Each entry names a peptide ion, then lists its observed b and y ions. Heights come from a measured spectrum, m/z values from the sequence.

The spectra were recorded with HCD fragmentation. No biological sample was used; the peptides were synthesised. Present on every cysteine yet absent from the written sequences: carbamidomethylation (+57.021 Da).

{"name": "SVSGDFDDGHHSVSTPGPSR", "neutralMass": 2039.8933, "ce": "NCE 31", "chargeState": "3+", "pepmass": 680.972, "MZ": [175.119, 187.108, 257.143, 274.140, 359.204, 512.762, 513.278, 581.292, 609.802, 614.326, 667.316, 701.358, 724.829, 798.363, 800.426, 855.877, 884.388, 887.458, 927.904, 1024.517, 1154.450], "I": [54, 335, 27, 42, 17, 29, 199, 35, 76, 46, 103, 136, 94, 186, 54, 72, 206, 141, 1000, 114, 22], "ann": ["y1", "b2", "y5^2", "b3", "y3", "y10^2", "y5", "y11^2", "y12^2", "y6", "y13^2", "y7", "y14^2", "y15^2", "y8", "y16^2", "y17^2", "y9", "y18^2", "y10", "b11"]}

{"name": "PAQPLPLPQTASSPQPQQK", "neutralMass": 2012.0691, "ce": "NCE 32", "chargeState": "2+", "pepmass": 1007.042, "MZ": [147.113, 169.097, 275.171, 297.156, 394.208, 500.283, 507.293, 604.345, 648.831, 717.429, 725.394, 753.899, 812.426, 858.968, 899.458, 970.495, 1071.543, 1296.654, 1409.738, 1506.791, 1716.928], "I": [43, 165, 73, 1000, 211, 536, 294, 83, 236, 77, 399, 117, 100, 47, 120, 66, 129, 608, 51, 484, 116], "ann": ["y1", "b2", "y2", "b3", "b4", "y4", "b5", "b6", "y12^2", "b7", "y6", "y14^2", "y7", "y16^2", "y8", "y9", "y10", "y12", "y13", "y14", "y16"]}

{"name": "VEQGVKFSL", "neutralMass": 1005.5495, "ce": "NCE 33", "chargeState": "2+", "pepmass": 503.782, "MZ": [132.102, 219.134, 229.118, 357.177, 366.202, 389.727, 414.198, 454.248, 494.297, 513.267, 593.366, 641.362, 650.387, 778.446, 788.430, 875.462, 907.488], "I": [436, 350, 1000, 120, 88, 57, 129, 20, 878, 73, 130, 27, 695, 274, 97, 84, 232], "ann": ["y1", "y2", "b2", "b3", "y3", "y7^2", "b4", "y8^2", "y4", "b5", "y5", "b6", "y6", "y7", "b7", "b8", "y8"]}

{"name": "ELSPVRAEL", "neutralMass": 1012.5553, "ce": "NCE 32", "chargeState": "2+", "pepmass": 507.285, "MZ": [132.102, 243.134, 342.706, 386.222, 488.283, 587.351, 684.404, 771.436, 882.468], "I": [295, 199, 428, 74, 164, 168, 1000, 961, 73], "ann": ["y1", "b2", "y6^2", "y7^2", "y4", "y5", "y6", "y7", "b8"]}

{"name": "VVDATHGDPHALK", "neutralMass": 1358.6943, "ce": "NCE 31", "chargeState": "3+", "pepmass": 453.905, "MZ": [147.113, 199.144, 260.197, 283.176, 331.234, 437.730, 488.254, 523.773, 565.346, 581.286, 630.820, 737.394, 795.363], "I": [815, 274, 203, 171, 193, 472, 308, 195, 802, 1000, 849, 269, 134], "ann": ["y1", "b2", "y2", "y5^2", "y3", "y8^2", "y9^2", "y10^2", "y5", "y11^2", "y12^2", "y7", "b8"]}

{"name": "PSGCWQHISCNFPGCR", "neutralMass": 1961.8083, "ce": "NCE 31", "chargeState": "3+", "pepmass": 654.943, "MZ": [175.119, 185.092, 242.114, 245.116, 392.171, 402.144, 427.174, 483.716, 489.224, 527.232, 624.274, 636.292, 664.269, 716.282, 737.803, 750.335, 781.343, 853.341, 861.358, 889.869, 910.366, 933.385, 997.398, 1110.482, 1247.541, 1375.599], "I": [149, 134, 31, 33, 102, 45, 330, 89, 805, 55, 226, 212, 92, 141, 34, 188, 94, 241, 45, 334, 222, 597, 1000, 304, 172, 29], "ann": ["y1", "b2", "b3", "y4^2", "y3", "b4", "b7^2", "b8^2", "y4", "b9^2", "y10^2", "y5", "b11^2", "b6", "b12^2", "y6", "y12^2", "b7", "y13^2", "y14^2", "y7", "y15^2", "y8", "y9", "y10", "y11"]}

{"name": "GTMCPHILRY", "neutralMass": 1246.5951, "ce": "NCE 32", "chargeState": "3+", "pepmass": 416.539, "MZ": [159.076, 182.081, 338.182, 351.208, 399.735, 451.266, 479.750, 545.270, 564.350, 701.409, 798.462, 958.493], "I": [165, 434, 123, 710, 526, 322, 181, 47, 577, 398, 1000, 99], "ann": ["b2", "y1", "y2", "y5^2", "y6^2", "y3", "y7^2", "y8^2", "y4", "y5", "y6", "y7"]}

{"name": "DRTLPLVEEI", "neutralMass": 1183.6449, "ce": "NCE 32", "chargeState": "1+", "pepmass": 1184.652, "MZ": [272.135, 373.183, 486.267, 696.404, 699.392, 795.472, 812.476, 924.515, 1053.557, 1069.625], "I": [114, 145, 183, 59, 425, 69, 38, 277, 239, 1000], "ann": ["b2", "b3", "b4", "b6", "y6", "b7", "y7", "b8", "b9", "y9"]}

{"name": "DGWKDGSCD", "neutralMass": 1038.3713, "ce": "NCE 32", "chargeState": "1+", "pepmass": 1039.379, "MZ": [294.075, 359.135, 381.107, 438.129, 487.230, 553.156, 602.257, 659.278, 681.251, 746.310, 867.330, 906.341, 924.352], "I": [146, 405, 17, 21, 250, 68, 690, 240, 1000, 189, 172, 142, 348], "ann": ["y2", "b3", "y3", "y4", "b4", "y5", "b5", "b6", "y6", "b7", "y7", "b8", "y8"]}

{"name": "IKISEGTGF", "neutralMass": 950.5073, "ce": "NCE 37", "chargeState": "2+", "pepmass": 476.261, "MZ": [166.086, 223.108, 242.186, 324.155, 355.270, 381.177, 442.302, 571.345, 597.251, 628.366, 729.414, 786.436, 838.430], "I": [1000, 529, 183, 49, 104, 21, 19, 20, 23, 15, 19, 22, 68], "ann": ["y1", "y2", "b2", "y3", "b3", "y4", "b4", "b5", "y6", "b6", "b7", "b8", "y8"]}

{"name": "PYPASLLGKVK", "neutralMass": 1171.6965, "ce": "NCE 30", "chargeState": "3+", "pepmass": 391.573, "MZ": [147.113, 216.152, 246.181, 261.123, 272.694, 329.237, 358.176, 374.276, 429.213, 431.298, 456.797, 516.245, 538.329, 544.382, 629.329, 657.466, 744.498, 815.535, 912.588], "I": [149, 14, 247, 348, 141, 9, 60, 71, 170, 1000, 329, 258, 33, 645, 83, 96, 355, 245, 11], "ann": ["y1", "y4^2", "y2", "b2", "y5^2", "y6^2", "b3", "y3", "b4", "y4", "y9^2", "b5", "y10^2", "y5", "b6", "y6", "y7", "y8", "y9"]}

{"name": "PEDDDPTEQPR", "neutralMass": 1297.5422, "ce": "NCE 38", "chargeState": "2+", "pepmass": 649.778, "MZ": [175.119, 227.103, 272.172, 342.130, 400.230, 457.157, 529.273, 572.183, 630.321, 727.373, 842.400, 957.427, 1072.454, 1201.497], "I": [223, 190, 110, 100, 126, 120, 46, 91, 49, 1000, 108, 79, 161, 140], "ann": ["y1", "b2", "y2", "b3", "y3", "b4", "y4", "b5", "y5", "y6", "y7", "y8", "y9", "y10"]}

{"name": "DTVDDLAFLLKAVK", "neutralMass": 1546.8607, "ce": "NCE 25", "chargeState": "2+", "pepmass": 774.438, "MZ": [147.113, 217.082, 316.150, 317.218, 431.177, 445.313, 546.204, 558.397, 616.866, 659.288, 671.481, 701.385, 716.924, 730.325, 818.550, 889.587, 1002.671, 1117.698, 1232.725, 1302.694], "I": [552, 425, 1000, 435, 156, 297, 404, 242, 372, 260, 275, 339, 493, 188, 689, 715, 248, 237, 709, 186], "ann": ["y1", "b2", "b3", "y3", "b4", "y4", "b5", "y5", "y11^2", "b6", "y6", "b13^2", "y13^2", "b7", "y7", "y8", "y9", "y10", "y11", "b12"]}